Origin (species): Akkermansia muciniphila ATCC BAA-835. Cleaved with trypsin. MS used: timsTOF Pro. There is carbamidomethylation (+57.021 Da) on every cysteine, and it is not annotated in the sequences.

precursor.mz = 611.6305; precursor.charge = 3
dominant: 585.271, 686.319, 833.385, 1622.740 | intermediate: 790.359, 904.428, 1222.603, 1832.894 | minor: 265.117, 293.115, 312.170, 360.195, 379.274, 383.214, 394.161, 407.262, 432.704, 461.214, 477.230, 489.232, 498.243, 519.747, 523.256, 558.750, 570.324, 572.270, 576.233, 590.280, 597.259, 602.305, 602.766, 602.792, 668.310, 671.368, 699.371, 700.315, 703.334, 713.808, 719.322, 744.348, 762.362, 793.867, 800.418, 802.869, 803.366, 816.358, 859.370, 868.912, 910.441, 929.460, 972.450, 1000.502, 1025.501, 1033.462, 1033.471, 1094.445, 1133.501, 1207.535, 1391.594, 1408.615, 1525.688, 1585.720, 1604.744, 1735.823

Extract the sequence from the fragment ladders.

Neutral mass 1831.870 Da (precursor m/z 611.6305, 3+).

The y-ion series, read from the C-terminus, with a start of 19.018 (water plus a proton):
y? 383.214: +364.196 = a stretch that the mass alone does not identify
y? 498.243: +115.029 = D
y? 585.271: +87.028 = S
y? 686.319: +101.048 = T
y? 833.385: +147.066 = F
y? 904.428: +71.043 = A
y? 1033.471: +129.043 = E
y? 1525.688: +492.217 = a stretch that the mass alone does not identify
y? 1622.740: +97.052 = P
y? 1735.823: +113.083 = L/I
Remainder from the last y ion to MH+: 97.05 = P

b ladder, starting at 1.007 for a proton, read from the N-terminus:
b? 407.262: +406.255 = a stretch that the mass alone does not identify
b? 570.324: +163.062 = Y
b? 699.371: +129.047 = E
b? 800.418: +101.047 = T
b? 929.460: +129.042 = E
b? 1000.502: +71.042 = A

Joining the ladders at b 407.262 and y 1525.688: 99.07 = V

What the steps support is PLPVYETEAFTSD{364.196}; they leave the rest open. L = Leu or Ile.

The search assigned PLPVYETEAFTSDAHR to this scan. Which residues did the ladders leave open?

364.196 Da is AHR, whose residues add up to 364.197.
Peptide mass: 1831.874 Da (calculated).

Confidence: 99%
Explained peaks: 1622.740 y14, 686.319 y6, 833.385 y7, 585.271 y5, 904.428 y8, 1735.823 y15, 1604.744 y14-H2O, 383.214 y3, 498.243 y4, 489.232 PVYE internal, 803.366 y14-NH3++, 1525.688 y13, 590.280 PVYET internal, 802.869 y14-H2O++, 713.808 y12++, 929.460 b8, 668.310 y6-H2O, 1000.502 b9, 407.262 b4, 699.371 b6, 1033.471 y9, 800.418 b7, 816.358 y7-NH3, 719.322 PVYETE internal, 1408.615 y12-H2O, 570.324 b5, 293.115 YE internal, 558.750 y10-H2O++, 394.161 YET internal, 265.117 YE-CO internal